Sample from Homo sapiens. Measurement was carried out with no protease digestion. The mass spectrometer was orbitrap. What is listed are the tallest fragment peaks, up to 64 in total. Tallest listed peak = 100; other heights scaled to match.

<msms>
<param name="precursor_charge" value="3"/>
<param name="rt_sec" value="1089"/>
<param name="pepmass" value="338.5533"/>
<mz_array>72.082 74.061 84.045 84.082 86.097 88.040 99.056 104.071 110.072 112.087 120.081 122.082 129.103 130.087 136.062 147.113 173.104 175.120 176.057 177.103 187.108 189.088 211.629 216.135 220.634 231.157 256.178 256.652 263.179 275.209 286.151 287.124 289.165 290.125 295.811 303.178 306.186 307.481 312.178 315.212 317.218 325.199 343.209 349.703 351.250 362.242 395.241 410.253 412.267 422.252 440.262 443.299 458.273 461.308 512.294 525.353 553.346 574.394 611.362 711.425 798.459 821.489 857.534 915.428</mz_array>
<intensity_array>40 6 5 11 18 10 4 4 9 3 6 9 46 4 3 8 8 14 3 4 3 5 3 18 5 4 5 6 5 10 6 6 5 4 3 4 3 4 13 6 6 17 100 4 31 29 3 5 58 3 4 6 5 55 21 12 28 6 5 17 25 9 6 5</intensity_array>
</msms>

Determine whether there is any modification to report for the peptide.
No, none.

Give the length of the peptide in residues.
The peptide is 9 residues long.

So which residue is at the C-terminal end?
Lysine, i.e. K.

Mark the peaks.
{"y1": 147.11, "y1^2+": 74.06, "y2": 275.21, "y3": 362.24, "y4": 461.31, "y4^2+": 231.16, "y5": 574.39, "b2": 256.18, "b3": 343.21, "b4": 440.26, "b4^2+": 220.63, "b5": 553.35, "y1-H2O": 129.10, "y1-NH3": 130.09, "y4-H2O": 443.30, "b2-NH3^2+": 120.08, "b3-H2O": 325.20, "b4-H2O": 422.25, "b4-H2O^2+": 211.63, "a3": 315.21, "a4": 412.27, "a5": 525.35, "VS internal": 187.11, "SK internal": 216.14, "imm(V)": 72.08, "imm(K-NH3)": 84.08, "imm(L/I)": 86.10, "imm(R-NH3)": 112.09}

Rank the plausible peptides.
  RVSPIVSKK [confident]

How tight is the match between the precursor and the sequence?
The computed m/z is 338.5537; the error is therefore -1.2 ppm.